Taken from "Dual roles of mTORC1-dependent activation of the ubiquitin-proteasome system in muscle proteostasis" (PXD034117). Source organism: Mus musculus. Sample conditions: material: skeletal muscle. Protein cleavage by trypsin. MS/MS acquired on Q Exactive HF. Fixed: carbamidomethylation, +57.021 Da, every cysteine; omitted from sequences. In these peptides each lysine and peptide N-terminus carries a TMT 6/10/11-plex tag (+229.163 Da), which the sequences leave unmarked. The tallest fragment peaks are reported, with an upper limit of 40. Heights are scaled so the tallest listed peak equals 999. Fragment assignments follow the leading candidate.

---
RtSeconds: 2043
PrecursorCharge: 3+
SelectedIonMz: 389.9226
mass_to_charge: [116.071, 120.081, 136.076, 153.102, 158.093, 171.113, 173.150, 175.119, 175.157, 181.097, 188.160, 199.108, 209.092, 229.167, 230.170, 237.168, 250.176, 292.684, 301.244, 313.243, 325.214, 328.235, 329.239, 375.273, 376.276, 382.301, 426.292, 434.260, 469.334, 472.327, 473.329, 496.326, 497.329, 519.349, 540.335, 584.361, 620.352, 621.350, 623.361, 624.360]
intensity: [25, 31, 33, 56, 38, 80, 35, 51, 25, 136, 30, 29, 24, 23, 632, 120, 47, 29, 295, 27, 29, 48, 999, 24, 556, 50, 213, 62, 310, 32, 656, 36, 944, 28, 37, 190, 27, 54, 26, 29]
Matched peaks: y(1) +K (376.276), y(2) +P (473.329), y(2)++ (237.168), b(1) +V (329.239), b(2) +P (426.292), b(3) +A (497.329), a(1) (301.244), a(3) (469.334), int. PT-CO (171.113), int. PT-H2O (181.097), int. PT (199.108), whole tag (230.170)
Suggested sequence: VPAPTPK
Reliability: good, 95%
Modified residues: only the fixed ones | Mass error: +2.6 ppm | Share of listed intensity explained: 81% | Bond coverage: 5 of 6 | Protein: Titin (Ttn, A2ASS6) | Taxon: Mus musculus | Observed mass: 1166.746 Da